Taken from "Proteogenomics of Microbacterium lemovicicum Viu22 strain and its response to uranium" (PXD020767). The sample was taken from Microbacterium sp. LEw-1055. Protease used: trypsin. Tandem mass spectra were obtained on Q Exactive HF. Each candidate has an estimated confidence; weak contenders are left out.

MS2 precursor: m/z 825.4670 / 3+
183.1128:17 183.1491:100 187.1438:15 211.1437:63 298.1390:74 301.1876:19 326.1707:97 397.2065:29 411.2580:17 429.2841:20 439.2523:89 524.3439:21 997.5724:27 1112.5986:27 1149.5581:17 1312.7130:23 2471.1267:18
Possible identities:
1. LPIDIPAEVTITVDGQAVNVKGPK	0.90
Error: -0.0 ppm; Share of listed intensity explained: 87%; Bond coverage: 7 of 23
Annotation:
a2 183.1491
b2 211.1437
int PAE 298.1390
y3 301.1876
int PID 326.1707
int DIPA 397.2065
a4 411.2580
y4 429.2841
b4 439.2523
y10 997.5724
y11 1112.5986
y13 1312.7130